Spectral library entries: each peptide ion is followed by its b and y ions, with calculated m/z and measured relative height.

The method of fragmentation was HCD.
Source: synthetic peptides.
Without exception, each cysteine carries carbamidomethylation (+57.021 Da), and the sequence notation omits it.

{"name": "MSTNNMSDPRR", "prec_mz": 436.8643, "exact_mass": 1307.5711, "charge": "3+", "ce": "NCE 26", "mz_values": [175.12, 214.64, 219.08, 315.67, 320.13, 331.22, 381.19, 428.27, 438.21, 495.23, 543.30, 545.76, 548.21, 589.27, 630.33, 679.25, 761.37, 875.42, 881.31, 989.46], "intensity_values": [58, 565, 65, 11, 2, 2, 16, 258, 51, 116, 6, 468, 27, 999, 10, 5, 3, 3, 10, 2], "assignment": ["y1", "y3²⁺", "b2", "y5²⁺", "b3", "y2", "y6²⁺", "y3", "y7²⁺", "y8²⁺", "y4", "y9²⁺", "b5", "y10²⁺", "y5", "b6", "y6", "y7", "b8", "y8"]}

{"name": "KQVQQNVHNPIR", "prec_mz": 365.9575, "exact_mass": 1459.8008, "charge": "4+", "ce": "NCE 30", "mz_values": [175.12, 193.13, 257.16, 288.20, 318.68, 356.23, 368.22, 385.26, 425.24, 484.29, 499.30, 636.36, 735.43], "intensity_values": [711, 118, 221, 250, 619, 453, 215, 963, 239, 141, 999, 691, 57], "assignment": ["y1", "y3²⁺", "b2", "y2", "y5²⁺", "b3", "y6²⁺", "y3", "y7²⁺", "b4", "y4", "y5", "y6"]}

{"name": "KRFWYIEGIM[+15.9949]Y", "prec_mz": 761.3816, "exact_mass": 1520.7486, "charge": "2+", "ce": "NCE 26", "mz_values": [182.08, 285.20, 329.12, 432.27, 442.20, 499.22, 512.27, 540.78, 597.33, 618.35, 628.26, 670.84, 741.35, 781.41, 894.50, 904.41, 1023.54, 1080.56, 1090.49, 1193.65, 1237.56, 1340.68, 1393.66], "intensity_values": [46, 52, 999, 72, 80, 102, 18, 155, 355, 119, 140, 980, 75, 189, 349, 43, 458, 207, 24, 789, 21, 36, 37], "assignment": ["y1", "b2", "y2", "b3", "y3", "y4", "b7²⁺", "b8²⁺", "b9²⁺", "b4", "y5", "b10²⁺", "y6", "b5", "b6", "y7", "b7", "b8", "y8", "b9", "y9", "b10", "y10"]}

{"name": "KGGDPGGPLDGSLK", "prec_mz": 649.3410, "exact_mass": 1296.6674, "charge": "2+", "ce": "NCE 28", "mz_values": [147.11, 186.12, 243.15, 260.20, 333.66, 347.23, 358.17, 390.21, 404.25, 422.23, 447.72, 455.22, 470.76, 476.23, 512.25, 519.28, 519.75, 528.27, 569.27, 576.29, 585.29, 666.32, 729.41, 779.40, 786.44, 843.46, 894.43, 940.51, 951.45, 1038.49, 1055.54, 1112.56, 1151.57, 1169.58], "intensity_values": [135, 26, 17, 78, 8, 26, 999, 3, 302, 10, 18, 9, 53, 13, 21, 52, 30, 9, 46, 11, 15, 5, 45, 37, 43, 40, 208, 964, 28, 96, 14, 28, 115, 174], "assignment": ["y1", "b2", "b3", "y2", "b8²⁺", "y3", "b4", "b9²⁺", "y4", "y9²⁺", "b10²⁺", "b5", "y10²⁺", "b11²⁺", "b6", "y5", "b12²⁺", "y11²⁺", "b7", "b13²⁺", "y13²⁺", "b8", "y7", "b9", "y8", "y9", "b10", "y10", "b11", "b12", "y11", "y12", "b13", "y13"]}